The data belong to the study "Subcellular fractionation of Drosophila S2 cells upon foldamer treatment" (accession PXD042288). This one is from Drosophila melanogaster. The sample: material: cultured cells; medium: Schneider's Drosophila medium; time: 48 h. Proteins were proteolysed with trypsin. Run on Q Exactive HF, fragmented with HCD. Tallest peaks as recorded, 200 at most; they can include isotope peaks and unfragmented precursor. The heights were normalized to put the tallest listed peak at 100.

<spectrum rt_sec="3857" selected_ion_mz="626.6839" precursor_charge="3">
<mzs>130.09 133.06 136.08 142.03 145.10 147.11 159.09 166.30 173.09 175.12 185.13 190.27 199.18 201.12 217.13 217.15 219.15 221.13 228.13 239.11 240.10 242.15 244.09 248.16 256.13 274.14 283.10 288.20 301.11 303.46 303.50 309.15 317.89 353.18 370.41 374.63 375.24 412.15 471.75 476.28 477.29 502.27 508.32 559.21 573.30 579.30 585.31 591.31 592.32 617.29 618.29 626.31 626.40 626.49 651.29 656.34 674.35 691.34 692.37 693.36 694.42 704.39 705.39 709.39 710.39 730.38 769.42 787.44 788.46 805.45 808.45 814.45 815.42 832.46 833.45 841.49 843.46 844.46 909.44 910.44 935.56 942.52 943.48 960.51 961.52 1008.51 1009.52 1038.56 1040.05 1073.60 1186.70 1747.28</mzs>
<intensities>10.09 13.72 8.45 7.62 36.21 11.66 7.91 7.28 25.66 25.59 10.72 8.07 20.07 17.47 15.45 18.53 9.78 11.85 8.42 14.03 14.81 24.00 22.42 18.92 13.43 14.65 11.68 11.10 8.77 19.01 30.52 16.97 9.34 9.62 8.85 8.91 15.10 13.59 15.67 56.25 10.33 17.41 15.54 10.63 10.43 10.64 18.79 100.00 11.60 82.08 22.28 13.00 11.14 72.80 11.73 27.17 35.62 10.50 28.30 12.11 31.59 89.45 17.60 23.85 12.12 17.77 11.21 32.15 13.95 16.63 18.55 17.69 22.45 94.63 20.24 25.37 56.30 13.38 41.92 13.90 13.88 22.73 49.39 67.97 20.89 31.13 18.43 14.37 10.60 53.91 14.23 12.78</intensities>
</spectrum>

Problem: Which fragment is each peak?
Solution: 175.12 is y1 | 288.20 is y2 | 375.24 is y3 | 476.28 is y4 | 591.31 is y5 | 704.39 is y6 | 832.46 is y7 | 960.51 is y8 | 1073.60 is y9 | 1186.70 is y10 | 173.09 is b2 | 274.14 is b3 | 692.37 is b7 | 805.45 is b8 | 573.30 is y5-H2O | 814.45 is y7-H2O | 815.42 is y7-NH3 | 943.48 is y8-NH3 | 471.75 is y8-H2O 2+ | 256.13 is b3-H2O | 674.35 is b7-H2O | 787.44 is b8-H2O | 145.10 is a2 | 185.13 is IA internal | 201.12 is SI internal | 242.15 is LQ internal | 592.32 is y5 M+1 | 705.39 is y6 M+1 | 833.45 is y7 M+1

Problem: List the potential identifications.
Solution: TATFSIAILQQIDTSIR (prob. 0.99)

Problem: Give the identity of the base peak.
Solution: The signal at m/z 591.31 corresponds to y5, namely the last 5 residues (DTSIR), charge 1+.

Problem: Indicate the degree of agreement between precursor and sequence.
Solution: The computed m/z is 626.6826; the error is therefore +2.2 ppm.

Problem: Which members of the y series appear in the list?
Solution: y1, y2, y3, y4, y5, y6, y7, y8, y9 and y10.

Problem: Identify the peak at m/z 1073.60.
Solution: The identity of the m/z 1073.60 peak is y9: the last 9 residues (LQQIDTSIR), charge 1+.